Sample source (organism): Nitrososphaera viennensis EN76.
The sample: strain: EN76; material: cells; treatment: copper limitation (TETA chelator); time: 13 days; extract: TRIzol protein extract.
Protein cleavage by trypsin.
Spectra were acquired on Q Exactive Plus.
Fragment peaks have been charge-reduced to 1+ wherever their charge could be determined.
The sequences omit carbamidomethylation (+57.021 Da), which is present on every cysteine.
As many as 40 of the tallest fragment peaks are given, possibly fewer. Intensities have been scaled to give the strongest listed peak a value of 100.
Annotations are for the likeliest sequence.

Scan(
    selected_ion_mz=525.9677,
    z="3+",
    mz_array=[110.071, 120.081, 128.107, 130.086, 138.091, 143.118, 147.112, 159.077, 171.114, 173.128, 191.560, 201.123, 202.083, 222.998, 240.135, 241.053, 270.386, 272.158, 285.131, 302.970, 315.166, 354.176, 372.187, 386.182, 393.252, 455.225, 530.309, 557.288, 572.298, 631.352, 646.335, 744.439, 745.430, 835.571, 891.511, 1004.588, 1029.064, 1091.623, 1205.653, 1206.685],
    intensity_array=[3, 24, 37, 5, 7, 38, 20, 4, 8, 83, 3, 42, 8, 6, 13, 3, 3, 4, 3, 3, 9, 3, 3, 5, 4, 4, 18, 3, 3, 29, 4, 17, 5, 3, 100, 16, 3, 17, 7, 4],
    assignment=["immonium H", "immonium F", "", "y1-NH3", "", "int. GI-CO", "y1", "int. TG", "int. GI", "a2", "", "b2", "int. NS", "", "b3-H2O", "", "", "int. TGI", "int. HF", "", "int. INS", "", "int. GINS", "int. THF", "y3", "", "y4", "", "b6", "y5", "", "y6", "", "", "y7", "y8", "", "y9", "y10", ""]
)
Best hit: VTGINSIFLTHFVK
Estimated confidence: 0.99
Other candidates: -
Mods: none; Explained intensity: 84%; Bonds covered: 10 of 13; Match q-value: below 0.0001; Protein match: Glutamate-1-semialdehyde 2,1-aminomutase (hemL1, A0A060HG29); Organism: Nitrososphaera viennensis; Precursor neutral mass: 1574.881 Da